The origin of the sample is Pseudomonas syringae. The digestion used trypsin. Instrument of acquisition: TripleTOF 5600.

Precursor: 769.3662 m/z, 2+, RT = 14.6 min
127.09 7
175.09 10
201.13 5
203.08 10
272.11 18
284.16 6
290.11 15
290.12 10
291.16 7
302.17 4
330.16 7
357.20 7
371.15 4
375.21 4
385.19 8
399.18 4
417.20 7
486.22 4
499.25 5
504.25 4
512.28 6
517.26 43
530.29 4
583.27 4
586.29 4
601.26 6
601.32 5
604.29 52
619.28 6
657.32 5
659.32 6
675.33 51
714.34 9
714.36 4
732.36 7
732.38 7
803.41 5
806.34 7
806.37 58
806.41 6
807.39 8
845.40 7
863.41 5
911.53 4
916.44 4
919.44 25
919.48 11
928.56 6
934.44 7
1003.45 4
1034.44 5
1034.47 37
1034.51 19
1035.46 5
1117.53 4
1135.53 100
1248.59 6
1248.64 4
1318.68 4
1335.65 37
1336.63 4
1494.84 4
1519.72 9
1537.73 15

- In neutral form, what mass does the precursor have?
  Result 1536.718 Da; calc: (m/z − 1.00728) × 2.

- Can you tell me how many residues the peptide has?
  Residue count: 15.

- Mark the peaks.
  291.16  y3
517.26  y5
604.29  y6
675.33  y7
806.37  y8
919.44  y9
1034.47  y10
1135.53  y11
1248.59  y12
1335.65  y13
203.08  b2
290.11  b3
504.25  b5
619.28  b6
732.36  b7
863.41  b8
934.44  b9
499.25  y5-H2O
586.29  y6-H2O
657.32  y7-H2O
1117.53  y11-H2O
659.32  y13-H2O++
272.11  b3-H2O
385.19  b4-H2O
601.26  b6-H2O
714.34  b7-H2O
845.40  b8-H2O
916.44  b9-H2O
1003.45  b10-H2O
175.09  a2
284.16  int SLT-H2O
302.17  int SLT
371.15  int SPEG
417.20  int SLTD

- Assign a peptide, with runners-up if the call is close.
  AMSLTDLMASPEGSK [99%]